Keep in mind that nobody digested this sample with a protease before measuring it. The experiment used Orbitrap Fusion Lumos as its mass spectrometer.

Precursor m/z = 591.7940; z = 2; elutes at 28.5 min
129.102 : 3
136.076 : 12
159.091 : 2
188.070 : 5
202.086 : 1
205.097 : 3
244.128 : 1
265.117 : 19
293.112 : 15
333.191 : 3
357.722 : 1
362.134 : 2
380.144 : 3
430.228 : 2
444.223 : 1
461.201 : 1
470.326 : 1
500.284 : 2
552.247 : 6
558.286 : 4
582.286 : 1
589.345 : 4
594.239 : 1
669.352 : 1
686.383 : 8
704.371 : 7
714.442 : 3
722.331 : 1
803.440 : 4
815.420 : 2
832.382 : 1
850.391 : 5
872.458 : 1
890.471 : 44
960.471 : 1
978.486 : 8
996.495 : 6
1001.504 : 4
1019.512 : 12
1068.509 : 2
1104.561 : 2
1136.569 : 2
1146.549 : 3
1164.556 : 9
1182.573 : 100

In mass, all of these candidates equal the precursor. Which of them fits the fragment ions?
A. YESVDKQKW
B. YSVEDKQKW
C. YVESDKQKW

Answer: A
Matched b and y ions: 13 for A, 9 for B and 9 for C.

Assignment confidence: 99%
Fragment ions: 136.08 -> immonium Y; 159.09 -> immonium W; 205.10 -> y1; 244.13 -> DK internal; 265.12 -> a2; 293.11 -> b2; 333.19 -> y2; 362.13 -> b3-H2O; 380.14 -> b3; 430.23 -> SVDK internal; 444.22 -> y3-NH3; 461.20 -> b4-H2O; 500.28 -> DKQK internal; 589.35 -> y4; 594.24 -> b5; 704.37 -> y5; 722.33 -> b6; 803.44 -> y6; 832.38 -> b7-H2O; 850.39 -> b7; 872.46 -> y7-H2O; 890.47 -> y7; 960.47 -> b8-H2O; 978.49 -> b8; 1001.50 -> y8-H2O; 1019.51 -> y8; 1182.57 -> p